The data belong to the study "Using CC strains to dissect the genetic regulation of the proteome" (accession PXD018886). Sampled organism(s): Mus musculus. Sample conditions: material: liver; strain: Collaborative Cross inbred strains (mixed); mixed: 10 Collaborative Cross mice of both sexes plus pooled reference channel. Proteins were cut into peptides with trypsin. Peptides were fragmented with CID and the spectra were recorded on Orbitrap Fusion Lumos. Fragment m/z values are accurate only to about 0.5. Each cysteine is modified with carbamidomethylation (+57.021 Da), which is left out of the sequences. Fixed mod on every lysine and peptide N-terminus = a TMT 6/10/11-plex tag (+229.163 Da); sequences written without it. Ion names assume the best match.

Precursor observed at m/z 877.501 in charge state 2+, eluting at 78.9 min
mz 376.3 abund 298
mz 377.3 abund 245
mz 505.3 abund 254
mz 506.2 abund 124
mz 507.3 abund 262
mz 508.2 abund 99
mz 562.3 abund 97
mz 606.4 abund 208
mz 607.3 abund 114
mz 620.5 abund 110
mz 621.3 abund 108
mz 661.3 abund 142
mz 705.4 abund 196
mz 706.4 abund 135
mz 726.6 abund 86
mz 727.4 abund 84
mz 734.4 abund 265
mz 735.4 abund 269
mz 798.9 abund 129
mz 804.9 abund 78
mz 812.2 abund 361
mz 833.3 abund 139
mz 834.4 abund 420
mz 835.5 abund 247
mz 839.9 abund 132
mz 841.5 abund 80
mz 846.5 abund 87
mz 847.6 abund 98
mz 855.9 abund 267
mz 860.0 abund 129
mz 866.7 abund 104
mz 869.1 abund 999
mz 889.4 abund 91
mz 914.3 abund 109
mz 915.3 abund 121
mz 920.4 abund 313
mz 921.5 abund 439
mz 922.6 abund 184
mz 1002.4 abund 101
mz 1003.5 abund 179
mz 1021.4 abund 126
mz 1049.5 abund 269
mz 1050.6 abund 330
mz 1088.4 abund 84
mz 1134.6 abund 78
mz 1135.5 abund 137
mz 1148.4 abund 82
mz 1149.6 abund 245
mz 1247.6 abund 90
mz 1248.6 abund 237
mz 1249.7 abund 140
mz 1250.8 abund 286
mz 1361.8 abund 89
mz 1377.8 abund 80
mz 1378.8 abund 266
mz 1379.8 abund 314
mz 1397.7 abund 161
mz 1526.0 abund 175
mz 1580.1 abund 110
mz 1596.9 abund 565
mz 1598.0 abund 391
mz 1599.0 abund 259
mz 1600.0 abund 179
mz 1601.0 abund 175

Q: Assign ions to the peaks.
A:
921.5 → b6
834.4 → b5
920.4 → y6
376.3 → y1
1049.5 → y7
1378.8 → b10
734.4 → y4
507.3 → y2
505.3 → b2
835.5 → b5+i
377.3 → b1
606.4 → b3
705.4 → b4
922.6 → b6+i
1003.5 → b7-NH3
1249.7 → y9
620.5 → y3
508.2 → y2+i
1247.6 → b9
1361.8 → b10-NH3
1377.8 → y10
1134.6 → b8

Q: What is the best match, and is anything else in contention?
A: FQTVESVNLMK (0.99)

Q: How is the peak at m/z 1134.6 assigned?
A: The peak at m/z 1134.6 is assigned to b8, which represents the first 8 residues (FQTVESVN), charge 1+.

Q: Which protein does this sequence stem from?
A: Platelet-activating factor acetylhydrolase 2, cytoplasmic (Pafah2, Q8VDG7), residues 283 to 293.